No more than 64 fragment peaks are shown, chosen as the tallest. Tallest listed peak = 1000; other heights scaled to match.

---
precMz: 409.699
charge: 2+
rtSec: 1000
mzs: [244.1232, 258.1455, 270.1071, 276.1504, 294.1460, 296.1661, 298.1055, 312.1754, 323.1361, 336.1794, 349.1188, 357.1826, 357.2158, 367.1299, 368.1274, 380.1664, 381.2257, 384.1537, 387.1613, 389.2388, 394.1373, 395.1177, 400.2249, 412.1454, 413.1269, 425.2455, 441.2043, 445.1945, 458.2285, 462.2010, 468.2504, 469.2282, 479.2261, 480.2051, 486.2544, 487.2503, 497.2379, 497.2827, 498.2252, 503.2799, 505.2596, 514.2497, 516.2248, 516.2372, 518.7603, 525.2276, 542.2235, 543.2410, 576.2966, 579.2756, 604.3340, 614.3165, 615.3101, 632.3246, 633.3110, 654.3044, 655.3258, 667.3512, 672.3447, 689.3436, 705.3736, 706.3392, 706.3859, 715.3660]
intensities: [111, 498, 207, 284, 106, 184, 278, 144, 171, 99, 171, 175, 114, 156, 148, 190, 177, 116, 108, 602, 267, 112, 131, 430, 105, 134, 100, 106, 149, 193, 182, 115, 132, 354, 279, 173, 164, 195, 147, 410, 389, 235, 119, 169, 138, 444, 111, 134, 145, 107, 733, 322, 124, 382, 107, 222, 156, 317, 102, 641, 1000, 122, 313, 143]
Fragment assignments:
276.15	y2 +EK
389.24	y3 +I
503.28	y4 +N
632.32	y5 +E
689.34	y6 +G
543.24	b5
258.15	y2-H2O
486.25	y4-NH3
614.32	y5-H2O
298.11	b3-H2O
412.15	b4-H2O
413.13	b4-NH3
525.23	b5-H2O
What it could be:
- EGENIEK: near certain
Modified residues: none
Calculated mass: 817.3818 Da
Backbone bonds with an ion: 5 of 6
Observed mass: 817.383 Da
Order not fixed by the main ion series: E6-K7

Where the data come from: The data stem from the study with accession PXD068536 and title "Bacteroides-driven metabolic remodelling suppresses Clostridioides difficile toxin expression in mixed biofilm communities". Sample organism: Phocaeicola dorei CL02T00C15. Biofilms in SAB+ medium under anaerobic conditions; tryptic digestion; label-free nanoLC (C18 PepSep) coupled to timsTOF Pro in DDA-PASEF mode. Proteolytic enzyme: trypsin. The mass spectrometer was timsTOF Pro.